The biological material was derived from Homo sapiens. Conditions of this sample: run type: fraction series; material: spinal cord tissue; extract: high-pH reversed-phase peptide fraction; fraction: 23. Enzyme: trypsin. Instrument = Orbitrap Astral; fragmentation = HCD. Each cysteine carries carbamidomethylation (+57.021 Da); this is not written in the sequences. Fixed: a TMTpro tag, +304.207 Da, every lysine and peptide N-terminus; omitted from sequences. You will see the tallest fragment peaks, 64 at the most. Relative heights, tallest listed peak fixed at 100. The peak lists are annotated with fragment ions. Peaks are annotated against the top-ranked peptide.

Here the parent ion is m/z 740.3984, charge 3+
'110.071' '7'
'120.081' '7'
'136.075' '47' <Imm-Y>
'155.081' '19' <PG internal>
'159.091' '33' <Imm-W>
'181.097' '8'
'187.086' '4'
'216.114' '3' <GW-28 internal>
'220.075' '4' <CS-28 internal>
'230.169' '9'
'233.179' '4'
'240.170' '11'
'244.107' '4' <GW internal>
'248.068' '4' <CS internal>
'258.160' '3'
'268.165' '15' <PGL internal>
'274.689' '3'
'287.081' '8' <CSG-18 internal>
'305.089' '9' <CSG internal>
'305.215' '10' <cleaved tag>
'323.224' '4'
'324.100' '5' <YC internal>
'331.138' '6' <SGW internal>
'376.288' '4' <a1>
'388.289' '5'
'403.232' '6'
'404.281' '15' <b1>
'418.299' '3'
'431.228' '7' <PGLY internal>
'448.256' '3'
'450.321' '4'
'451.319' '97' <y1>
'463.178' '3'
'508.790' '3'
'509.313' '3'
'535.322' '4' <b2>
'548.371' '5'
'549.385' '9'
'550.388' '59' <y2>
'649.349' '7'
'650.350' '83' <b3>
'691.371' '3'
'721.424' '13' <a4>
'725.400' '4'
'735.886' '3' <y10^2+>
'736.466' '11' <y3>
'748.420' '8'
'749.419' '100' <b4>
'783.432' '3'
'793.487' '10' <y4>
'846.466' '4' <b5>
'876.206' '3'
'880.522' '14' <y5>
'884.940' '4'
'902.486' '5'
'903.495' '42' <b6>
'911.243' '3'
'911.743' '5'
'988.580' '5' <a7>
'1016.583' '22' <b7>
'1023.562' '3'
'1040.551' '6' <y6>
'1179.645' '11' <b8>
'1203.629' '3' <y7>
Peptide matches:
1. VMDVPGLYCSGWVK (confident)
Theoretical neutral mass: 2218.1776 Da; Explained intensity: 82%; Source protein: NADPH:adrenodoxin oxidoreductase, mitochondrial (FDXR, P22570); Protein positions: 387-400; Precursor neutral mass: 2218.173 Da; Residues whose order the peaks leave open: none